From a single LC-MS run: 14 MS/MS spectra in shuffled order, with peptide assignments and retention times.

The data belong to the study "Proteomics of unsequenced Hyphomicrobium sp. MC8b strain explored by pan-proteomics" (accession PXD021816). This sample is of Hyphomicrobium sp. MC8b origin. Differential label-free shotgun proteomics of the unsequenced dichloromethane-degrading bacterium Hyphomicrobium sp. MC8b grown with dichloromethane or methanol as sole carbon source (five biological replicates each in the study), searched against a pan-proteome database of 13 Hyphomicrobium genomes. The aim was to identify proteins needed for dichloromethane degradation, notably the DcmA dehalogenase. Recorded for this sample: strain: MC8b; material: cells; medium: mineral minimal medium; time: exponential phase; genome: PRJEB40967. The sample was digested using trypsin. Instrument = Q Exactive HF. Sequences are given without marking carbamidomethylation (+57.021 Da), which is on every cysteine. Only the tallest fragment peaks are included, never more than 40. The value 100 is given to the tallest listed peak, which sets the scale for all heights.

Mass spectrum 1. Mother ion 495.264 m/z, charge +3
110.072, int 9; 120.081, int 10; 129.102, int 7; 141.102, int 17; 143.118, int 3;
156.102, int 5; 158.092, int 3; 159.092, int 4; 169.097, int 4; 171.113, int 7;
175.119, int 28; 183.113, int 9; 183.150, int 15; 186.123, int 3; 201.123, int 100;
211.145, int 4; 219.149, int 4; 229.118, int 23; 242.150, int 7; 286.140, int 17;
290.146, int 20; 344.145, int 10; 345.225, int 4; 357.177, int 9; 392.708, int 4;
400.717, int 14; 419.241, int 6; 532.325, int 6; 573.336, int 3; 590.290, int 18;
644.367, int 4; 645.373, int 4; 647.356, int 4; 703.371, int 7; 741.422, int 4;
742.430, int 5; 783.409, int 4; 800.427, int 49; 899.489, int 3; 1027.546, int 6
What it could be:
- DLDIGALPVGKDDR (confident, 99%)
Assignments: 143.118 IG-CO internal, 158.092 y1-NH3, 171.113 IG internal, 175.119 y1, 183.150 LP-CO internal, 186.123 GK internal, 201.123 a2, 211.145 LP internal, 229.118 b2, 242.150 IGA internal, 286.140 DIG internal, 290.146 y2, 344.145 b3, 357.177 DIGA internal, 590.290 y5, 899.489 y8, 1027.546 y10
RT: 57.3 min

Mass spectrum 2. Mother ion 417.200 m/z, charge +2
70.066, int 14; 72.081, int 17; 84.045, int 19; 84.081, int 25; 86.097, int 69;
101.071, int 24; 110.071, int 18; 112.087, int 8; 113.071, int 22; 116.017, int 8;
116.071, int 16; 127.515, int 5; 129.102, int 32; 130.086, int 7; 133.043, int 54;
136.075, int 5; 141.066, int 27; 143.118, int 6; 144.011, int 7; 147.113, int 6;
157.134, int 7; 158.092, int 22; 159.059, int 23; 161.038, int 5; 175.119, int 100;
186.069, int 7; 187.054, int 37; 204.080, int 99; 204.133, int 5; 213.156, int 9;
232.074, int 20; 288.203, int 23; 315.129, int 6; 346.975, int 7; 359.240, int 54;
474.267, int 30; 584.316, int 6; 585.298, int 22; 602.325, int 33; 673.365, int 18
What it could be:
- CAQDAIR (confident, 99%)
Assignments: 84.045 immonium Q-NH3, 86.097 immonium L/I, 101.071 immonium Q, 112.087 immonium R-NH3, 133.043 a1, 158.092 y1-NH3, 175.119 y1, 204.080 a2, 232.074 b2, 288.203 y2, 315.129 AQD internal, 359.240 y3, 474.267 y4, 584.316 y5-H2O, 585.298 y5-NH3, 602.325 y5, 673.365 y6
RT: 10.8 min

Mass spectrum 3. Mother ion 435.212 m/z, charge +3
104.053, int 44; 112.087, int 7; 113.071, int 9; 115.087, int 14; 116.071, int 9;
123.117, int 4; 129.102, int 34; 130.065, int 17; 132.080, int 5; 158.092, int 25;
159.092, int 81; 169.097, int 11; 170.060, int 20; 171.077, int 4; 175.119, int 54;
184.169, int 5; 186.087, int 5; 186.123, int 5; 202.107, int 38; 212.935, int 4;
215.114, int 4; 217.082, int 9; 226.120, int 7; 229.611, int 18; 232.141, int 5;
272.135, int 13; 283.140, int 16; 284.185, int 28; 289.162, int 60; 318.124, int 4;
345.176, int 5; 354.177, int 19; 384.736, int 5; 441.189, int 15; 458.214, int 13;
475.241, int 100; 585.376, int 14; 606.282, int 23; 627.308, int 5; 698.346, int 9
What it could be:
- TDKPANAMWGGR (confident, 99%)
Assignments: 104.053 immonium M, 112.087 immonium R-NH3, 158.092 y1-NH3, 159.092 immonium W, 169.097 PA internal, 175.119 y1, 186.087 AN internal, 215.114 y2-NH3, 217.082 b2, 229.611 y4-NH3^2, 232.141 y2, 272.135 y3-NH3, 283.140 PAN internal, 289.162 y3, 318.124 MW internal, 345.176 b3, 354.177 PANA internal, 458.214 y4-NH3, 475.241 y4, 606.282 y5, 627.308 b6, 698.346 b7
RT: 24.9 min

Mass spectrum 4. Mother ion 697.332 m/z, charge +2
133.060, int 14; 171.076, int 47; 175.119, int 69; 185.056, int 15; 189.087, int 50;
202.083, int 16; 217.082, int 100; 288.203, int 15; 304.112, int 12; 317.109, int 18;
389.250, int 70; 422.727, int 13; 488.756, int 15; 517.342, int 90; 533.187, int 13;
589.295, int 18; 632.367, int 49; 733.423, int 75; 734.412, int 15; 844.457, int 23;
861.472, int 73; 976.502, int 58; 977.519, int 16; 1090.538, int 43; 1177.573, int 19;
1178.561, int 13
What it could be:
- TDSNDQTDKTIR (confident, 99%)
Assignments: 175.119 y1, 189.087 a2, 202.083 SN internal, 217.082 b2, 288.203 y2, 304.112 b3, 317.109 DSN internal, 389.250 y3, 422.727 y7-NH3^2, 488.756 y8^2, 517.342 y4, 533.187 b5, 589.295 y10^2, 632.367 y5, 733.423 y6, 844.457 y7-NH3, 861.472 y7, 976.502 y8, 1090.538 y9, 1177.573 y10
RT: 7.4 min

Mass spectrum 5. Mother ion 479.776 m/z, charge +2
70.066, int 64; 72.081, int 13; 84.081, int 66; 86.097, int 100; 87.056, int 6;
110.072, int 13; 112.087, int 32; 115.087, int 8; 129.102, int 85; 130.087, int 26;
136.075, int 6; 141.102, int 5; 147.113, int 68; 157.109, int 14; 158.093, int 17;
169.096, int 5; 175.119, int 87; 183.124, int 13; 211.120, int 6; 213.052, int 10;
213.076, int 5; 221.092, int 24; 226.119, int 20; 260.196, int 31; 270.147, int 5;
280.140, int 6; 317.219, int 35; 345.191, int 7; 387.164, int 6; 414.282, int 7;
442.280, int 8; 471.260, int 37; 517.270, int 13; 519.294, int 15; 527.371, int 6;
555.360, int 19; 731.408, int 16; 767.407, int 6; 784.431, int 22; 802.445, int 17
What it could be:
- RATILNDR (confident, 99%)
Assignments: 86.097 immonium L/I, 87.056 immonium N, 112.087 immonium R-NH3, 157.109 y1-H2O, 158.093 y1-NH3, 175.119 y1, 211.120 b2-NH3, 387.164 y3-NH3, 414.282 a4, 442.280 b4, 471.260 prec-NH3^2, 517.270 y4, 555.360 b5, 731.408 y6, 767.407 b7-NH3, 784.431 b7, 802.445 y7
RT: 13.9 min

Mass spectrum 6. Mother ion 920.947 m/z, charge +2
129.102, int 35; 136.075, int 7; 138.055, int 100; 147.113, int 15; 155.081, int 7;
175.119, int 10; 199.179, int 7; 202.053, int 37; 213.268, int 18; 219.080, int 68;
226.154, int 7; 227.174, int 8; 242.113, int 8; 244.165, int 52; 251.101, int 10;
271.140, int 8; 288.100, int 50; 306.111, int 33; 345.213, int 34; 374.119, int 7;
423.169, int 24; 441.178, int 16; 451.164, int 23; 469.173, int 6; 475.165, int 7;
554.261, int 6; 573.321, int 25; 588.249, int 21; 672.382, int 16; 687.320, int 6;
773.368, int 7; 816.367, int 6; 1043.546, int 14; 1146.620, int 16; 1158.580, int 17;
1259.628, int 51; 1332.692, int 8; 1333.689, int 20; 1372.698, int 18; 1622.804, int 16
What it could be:
- AM[Oxidation]SYITDEELVEVTPK (confident, 99%)
Assignments: 129.102 y1-H2O, 136.075 immonium Y, 147.113 y1, 155.081 b2-CH4SO, 219.080 b2, 226.154 y2-H2O, 242.113 b3-CH4SO, 244.165 y2, 251.101 SY internal, 288.100 b3-H2O, 306.111 b3, 345.213 y3, 374.119 DEE internal, 441.178 a4, 451.164 b4-H2O, 469.173 b4, 475.165 TDEE internal, 573.321 y5, 672.382 y6, 1043.546 y9, 1158.580 y10, 1259.628 y11, 1372.698 y12, 1622.804 y14
RT: 66.6 min

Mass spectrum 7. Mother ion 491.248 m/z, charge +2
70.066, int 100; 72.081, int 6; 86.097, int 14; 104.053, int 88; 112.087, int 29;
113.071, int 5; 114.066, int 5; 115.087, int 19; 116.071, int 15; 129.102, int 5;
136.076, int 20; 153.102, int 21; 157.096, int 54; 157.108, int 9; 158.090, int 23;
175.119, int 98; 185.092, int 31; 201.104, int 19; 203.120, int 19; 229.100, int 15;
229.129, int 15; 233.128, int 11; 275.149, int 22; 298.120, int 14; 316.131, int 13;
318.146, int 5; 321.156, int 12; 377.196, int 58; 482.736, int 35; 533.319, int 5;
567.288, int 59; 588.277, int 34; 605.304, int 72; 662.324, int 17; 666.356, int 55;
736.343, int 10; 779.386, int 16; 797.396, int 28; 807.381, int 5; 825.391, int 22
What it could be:
- SPMVGTAYR (fairly confident, 85%)
- something else (doubtful, 15%)
Assignments: 70.066 immonium P, 72.081 immonium V, 104.053 immonium M, 112.087 immonium R-NH3, 136.076 immonium Y, 157.096 a2, 157.108 y1-H2O, 158.090 y1-NH3, 175.119 y1, 185.092 b2, 201.104 PM-CO internal, 229.100 PM internal, 298.120 b3-H2O, 316.131 b3, 321.156 y2-NH3, 482.736 prec-NH3^2, 567.288 y5, 666.356 y6, 779.386 y7-H2O, 797.396 y7
RT: 26.6 min

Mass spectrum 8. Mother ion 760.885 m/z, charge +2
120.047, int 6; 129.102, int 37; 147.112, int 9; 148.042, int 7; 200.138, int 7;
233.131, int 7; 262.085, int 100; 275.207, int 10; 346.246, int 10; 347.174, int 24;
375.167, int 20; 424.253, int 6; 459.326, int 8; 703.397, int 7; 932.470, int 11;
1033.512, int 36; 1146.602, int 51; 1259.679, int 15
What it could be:
- GGM[Oxidation]ILTNDEDIAKK (confident, 99%)
Assignments: 129.102 y1-H2O, 147.112 y1, 200.138 AK internal, 262.085 b3, 275.207 y2, 346.246 y3, 347.174 a4, 375.167 b4, 424.253 b5-CH4SO, 459.326 y4, 703.397 y6, 932.470 y8, 1033.512 y9, 1146.602 y10, 1259.679 y11
RT: 28.3 min

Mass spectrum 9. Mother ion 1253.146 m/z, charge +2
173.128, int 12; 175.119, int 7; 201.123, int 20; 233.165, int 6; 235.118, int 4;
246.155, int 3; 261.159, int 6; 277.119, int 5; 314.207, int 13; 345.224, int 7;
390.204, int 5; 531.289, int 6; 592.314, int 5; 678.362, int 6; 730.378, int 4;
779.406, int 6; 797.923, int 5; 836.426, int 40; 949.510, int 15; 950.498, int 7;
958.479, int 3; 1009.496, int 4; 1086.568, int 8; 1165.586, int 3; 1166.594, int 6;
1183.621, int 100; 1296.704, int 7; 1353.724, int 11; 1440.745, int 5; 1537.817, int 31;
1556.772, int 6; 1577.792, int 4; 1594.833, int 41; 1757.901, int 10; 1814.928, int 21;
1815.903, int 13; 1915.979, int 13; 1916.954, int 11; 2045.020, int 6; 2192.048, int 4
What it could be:
- TVLFETGYGPSGLPHIGTFGEVAR (confident, 99%)
Assignments: 173.128 a2, 175.119 y1, 201.123 b2, 233.165 LF-CO internal, 235.118 PH internal, 246.155 y2, 261.159 LF internal, 277.119 FE internal, 314.207 b3, 345.224 y3, 390.204 LFE internal, 531.289 y5, 678.362 y6, 730.378 b7-H2O, 779.406 y7, 797.923 y16^2, 836.426 y8, 949.510 y9, 958.479 y19^2, 1086.568 y10, 1166.594 y11-NH3, 1183.621 y11, 1296.704 y12, 1353.724 y13, 1440.745 y14, 1537.817 y15, 1556.772 b15, 1577.792 y16-NH3, 1594.833 y16, 1757.901 y17, 1814.928 y18, 1915.979 y19, 2045.020 y20
RT: 79.2 min

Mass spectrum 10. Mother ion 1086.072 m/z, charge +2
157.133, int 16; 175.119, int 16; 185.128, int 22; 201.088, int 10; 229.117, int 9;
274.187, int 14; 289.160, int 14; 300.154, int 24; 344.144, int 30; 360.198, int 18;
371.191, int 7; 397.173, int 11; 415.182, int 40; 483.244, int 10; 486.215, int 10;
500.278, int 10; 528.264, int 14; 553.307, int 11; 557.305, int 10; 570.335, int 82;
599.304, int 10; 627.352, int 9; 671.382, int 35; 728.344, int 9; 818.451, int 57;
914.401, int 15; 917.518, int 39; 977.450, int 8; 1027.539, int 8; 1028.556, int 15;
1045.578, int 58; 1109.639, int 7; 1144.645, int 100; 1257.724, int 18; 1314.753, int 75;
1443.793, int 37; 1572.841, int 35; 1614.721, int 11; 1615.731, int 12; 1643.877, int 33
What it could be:
- ALDDLAEEGIVQVFTPIAGGR (confident, 99%)
Assignments: 157.133 a2, 175.119 y1, 185.128 b2, 201.088 AE internal, 229.117 LD internal, 289.160 y3, 300.154 b3, 344.144 LDD internal, 360.198 y4, 397.173 b4-H2O, 415.182 b4, 528.264 b5, 553.307 y6-NH3, 570.335 y6, 599.304 b6, 671.382 y7, 728.344 b7, 818.451 y8, 914.401 b9, 917.518 y9, 1028.556 y10-NH3, 1045.578 y10, 1144.645 y11, 1257.724 y12, 1314.753 y13, 1443.793 y14, 1572.841 y15, 1643.877 y16
RT: 87.1 min

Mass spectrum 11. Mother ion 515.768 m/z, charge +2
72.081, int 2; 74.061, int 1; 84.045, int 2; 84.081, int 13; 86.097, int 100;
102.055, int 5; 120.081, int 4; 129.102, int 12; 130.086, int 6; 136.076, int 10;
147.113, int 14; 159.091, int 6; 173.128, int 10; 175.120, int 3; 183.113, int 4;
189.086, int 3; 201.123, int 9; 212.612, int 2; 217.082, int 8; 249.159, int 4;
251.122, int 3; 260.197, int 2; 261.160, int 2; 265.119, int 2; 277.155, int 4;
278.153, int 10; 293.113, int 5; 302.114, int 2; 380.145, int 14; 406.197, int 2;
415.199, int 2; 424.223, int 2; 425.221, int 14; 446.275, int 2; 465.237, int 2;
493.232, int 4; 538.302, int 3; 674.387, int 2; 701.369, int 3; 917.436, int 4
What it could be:
- ISEYIFMK (confident, 99%)
Assignments: 84.045 immonium E-H2O, 84.081 immonium K-NH3, 86.097 immonium L/I, 102.055 immonium E, 120.081 immonium F, 129.102 y1-H2O, 130.086 y1-NH3, 136.076 immonium Y, 147.113 y1, 173.128 a2, 183.113 b2-H2O, 189.086 SE-CO internal, 201.123 b2, 217.082 SE internal, 249.159 YI-CO internal, 261.160 IF internal, 265.119 EY-CO internal, 277.155 YI internal, 278.153 y2, 293.113 EY internal, 380.145 SEY internal, 406.197 EYI internal, 424.223 YIF internal, 425.221 y3, 465.237 a4, 493.232 b4, 538.302 y4, 701.369 y5, 917.436 y7
RT: 59.7 min

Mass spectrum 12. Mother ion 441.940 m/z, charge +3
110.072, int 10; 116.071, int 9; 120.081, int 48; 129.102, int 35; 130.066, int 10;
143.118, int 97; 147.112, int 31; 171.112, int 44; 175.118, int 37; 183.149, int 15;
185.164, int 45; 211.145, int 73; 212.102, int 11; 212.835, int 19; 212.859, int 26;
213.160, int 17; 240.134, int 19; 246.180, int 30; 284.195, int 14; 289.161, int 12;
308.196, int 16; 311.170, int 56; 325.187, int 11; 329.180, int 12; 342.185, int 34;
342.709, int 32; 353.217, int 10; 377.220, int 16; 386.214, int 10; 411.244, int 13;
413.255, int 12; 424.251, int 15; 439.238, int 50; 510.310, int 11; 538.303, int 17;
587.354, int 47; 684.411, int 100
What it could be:
- AVLVSAVPPLMVK (confident, 99%)
Assignments: 129.102 y1-H2O, 143.118 a2, 147.112 y1, 171.112 b2, 246.180 y2, 284.195 b3, 308.196 PPL internal, 342.185 PLM internal, 342.709 y6^2, 377.220 y3, 439.238 PPLM internal, 538.303 PPLMV internal, 587.354 y5, 684.411 y6
RT: 75.6 min

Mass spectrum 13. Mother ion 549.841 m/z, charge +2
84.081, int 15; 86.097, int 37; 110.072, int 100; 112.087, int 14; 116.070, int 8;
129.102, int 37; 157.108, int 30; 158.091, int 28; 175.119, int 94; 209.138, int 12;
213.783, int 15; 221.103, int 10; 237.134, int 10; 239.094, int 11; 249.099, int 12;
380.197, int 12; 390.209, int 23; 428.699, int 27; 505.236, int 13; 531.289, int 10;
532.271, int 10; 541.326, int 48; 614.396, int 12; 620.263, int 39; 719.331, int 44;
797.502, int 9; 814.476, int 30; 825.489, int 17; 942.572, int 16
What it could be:
- RKAEVVAAVR (confident, 99%)
Assignments: 84.081 immonium K-NH3, 112.087 immonium R-NH3, 157.108 y1-H2O, 158.091 y1-NH3, 175.119 y1, 541.326 prec-NH3^2, 614.396 y6, 797.502 a8, 814.476 y8, 825.489 b8, 942.572 y9
RT: 9.6 min

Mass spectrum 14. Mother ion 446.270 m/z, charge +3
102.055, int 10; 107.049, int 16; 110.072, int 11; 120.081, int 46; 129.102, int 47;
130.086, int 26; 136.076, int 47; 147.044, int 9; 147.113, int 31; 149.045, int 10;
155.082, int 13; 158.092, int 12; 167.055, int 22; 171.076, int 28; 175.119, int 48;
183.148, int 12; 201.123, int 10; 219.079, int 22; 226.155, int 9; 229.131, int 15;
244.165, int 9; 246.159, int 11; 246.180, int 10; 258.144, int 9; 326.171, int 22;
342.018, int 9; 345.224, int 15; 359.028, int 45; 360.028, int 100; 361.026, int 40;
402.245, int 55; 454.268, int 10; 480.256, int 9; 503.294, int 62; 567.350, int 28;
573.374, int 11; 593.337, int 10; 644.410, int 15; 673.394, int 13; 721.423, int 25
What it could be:
- KPLDIPGIASVAR (confident, 99%)
Assignments: 158.092 y1-NH3, 175.119 y1, 226.155 b2, 229.131 y2-NH3, 246.159 y2, 258.144 ASV internal, 326.171 PLD internal, 345.224 y3, 454.268 b4, 503.294 y5, 567.350 b5, 673.394 y7, 721.423 b7
RT: 53.9 min